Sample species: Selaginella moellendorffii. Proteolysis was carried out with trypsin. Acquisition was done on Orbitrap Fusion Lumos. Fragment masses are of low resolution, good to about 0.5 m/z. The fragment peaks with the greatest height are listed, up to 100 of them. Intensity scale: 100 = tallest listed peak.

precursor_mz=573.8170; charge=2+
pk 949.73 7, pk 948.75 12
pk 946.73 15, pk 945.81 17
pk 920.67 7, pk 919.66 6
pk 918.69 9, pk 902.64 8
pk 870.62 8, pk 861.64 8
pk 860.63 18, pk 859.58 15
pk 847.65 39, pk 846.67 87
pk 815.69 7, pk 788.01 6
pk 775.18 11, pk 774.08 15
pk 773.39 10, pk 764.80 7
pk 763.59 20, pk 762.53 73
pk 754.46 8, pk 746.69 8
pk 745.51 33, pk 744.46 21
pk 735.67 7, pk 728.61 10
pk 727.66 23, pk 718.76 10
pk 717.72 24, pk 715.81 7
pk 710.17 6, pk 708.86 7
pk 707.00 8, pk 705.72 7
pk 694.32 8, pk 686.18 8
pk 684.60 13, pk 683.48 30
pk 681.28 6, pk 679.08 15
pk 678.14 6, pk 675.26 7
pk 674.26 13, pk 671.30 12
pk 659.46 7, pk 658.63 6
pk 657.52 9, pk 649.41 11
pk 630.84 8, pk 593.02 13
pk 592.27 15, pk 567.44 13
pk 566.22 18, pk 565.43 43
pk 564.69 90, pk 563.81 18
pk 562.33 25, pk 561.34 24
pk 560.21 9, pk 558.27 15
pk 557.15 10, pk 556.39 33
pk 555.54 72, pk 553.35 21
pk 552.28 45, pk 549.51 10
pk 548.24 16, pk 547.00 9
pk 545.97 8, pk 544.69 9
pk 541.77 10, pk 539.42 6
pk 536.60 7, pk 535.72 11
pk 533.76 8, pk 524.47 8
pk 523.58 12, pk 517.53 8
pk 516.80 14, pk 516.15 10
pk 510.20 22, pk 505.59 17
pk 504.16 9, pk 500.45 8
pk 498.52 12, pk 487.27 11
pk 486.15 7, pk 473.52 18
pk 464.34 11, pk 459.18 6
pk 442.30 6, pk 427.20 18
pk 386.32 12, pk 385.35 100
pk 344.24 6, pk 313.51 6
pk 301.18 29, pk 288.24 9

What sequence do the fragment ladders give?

Since the precursor at m/z 573.8170 has charge 2+, its neutral mass is 1145.619 Da.

y series, C-terminal residue first, counted from water plus a proton (19.018):
y2 288.24: +269.22 = tentatively L/I + R, order unknown
y3 385.35: +97.11 = P
y4 498.52: +113.17 = L/I
y5 555.54: +57.02 = G
y6 683.48: +127.94 = K/Q
y7 846.67: +163.19 = Y
y8 945.81: +99.14 = V
Remainder from the last y ion to MH+: 200.82 = tentatively N + S, order unknown

The b ions, taken from the N-terminus, build up from a proton (1.007):
b ion 301.18: +300.17 = tentatively H + Y, or N + W, order unknown
b ion 464.34: +163.16 = Y
b ion 592.27: +127.93 = K/Q
b ion 649.41: +57.14 = G
b ion 762.53: +113.12 = L/I
b ion 859.58: +97.05 = P
MH+ minus water minus the last b ion: 269.04 = tentatively L/I + R, order unknown

Putting the steps together: <gap 200.82>VY(K/Q)GLP<gap 269.22>. This is not a full sequence. L = Leu or Ile.

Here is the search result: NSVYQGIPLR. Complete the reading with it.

200.82: NS, 201.075 by calculation
269.22: LR, 269.185 by calculation
Whole peptide: calculated 1145.619 Da, measured 1145.619.

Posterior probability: 0.99
Labelled peaks:
* 288.24 = y(2)
* 385.35 = y(3)
* 498.52 = y(4)
* 555.54 = y(5)
* 683.48 = y(6)
* 846.67 = y(7)
* 945.81 = y(8)
* 473.52 = y(8)++
* 301.18 = b(3)
* 464.34 = b(4)
* 592.27 = b(5)
* 649.41 = b(6)
* 762.53 = b(7)
* 859.58 = b(8)
* 744.46 = b(7)-H2O
* 564.69 = precursor-H2O++
* 386.32 = y(3) M+1
* 556.39 = y(5) M+1
* 684.60 = y(6) M+1
* 763.59 = b(7) M+1
* 847.65 = y(7) M+1